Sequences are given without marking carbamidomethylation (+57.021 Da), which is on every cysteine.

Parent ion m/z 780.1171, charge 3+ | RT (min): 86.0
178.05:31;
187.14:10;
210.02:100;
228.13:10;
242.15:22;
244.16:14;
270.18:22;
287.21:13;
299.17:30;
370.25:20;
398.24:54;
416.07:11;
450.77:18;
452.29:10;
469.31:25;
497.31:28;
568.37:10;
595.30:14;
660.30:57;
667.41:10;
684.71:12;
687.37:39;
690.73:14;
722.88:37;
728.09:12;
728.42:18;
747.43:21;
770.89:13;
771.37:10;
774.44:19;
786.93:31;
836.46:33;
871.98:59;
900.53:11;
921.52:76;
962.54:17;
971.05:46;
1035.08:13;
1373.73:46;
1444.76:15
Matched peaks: y7+ = 900.53; y7++ = 450.77; y12+ = 1373.73; y12++ = 687.37; y13+ +A = 1444.76; y13++ = 722.88; y14++ +K = 786.93; y15++ +V = 836.46; y16++ +A = 871.98; y17++ +V = 921.52; y18++ +V = 971.05; y19++ +Q = 1035.08; y20+++ +L = 728.09; b3+ +VGL = 270.18; b4+ +Q = 398.24; b5+ +V = 497.31; b7+ +VA = 667.41; y3-H2O+ = 370.25; y18-NH3++ = 962.54; a5+ = 469.31; precursor-NH3+++ = 774.44; internal QV = 228.13; internal LQ = 242.15; internal GLQ = 299.17; y20+++ iso1 = 728.42
Top candidate: VGLQVVAVKAPGFGDNRKNQLK
Confidence: 90%
Mods: none | Molecular formula: C104H176N32O29 | Theoretical neutral mass: 2337.3281 Da | Backbone bonds with an ion: 10 of 21 | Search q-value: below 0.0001 | Observed mass: 2337.329 Da | Residues the ladder does not order: V1-G2, P11-D15, N16-K22

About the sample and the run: The study covers Homo sapiens and Mus musculus. Digestion: trypsin. Instrument used: Q Exactive.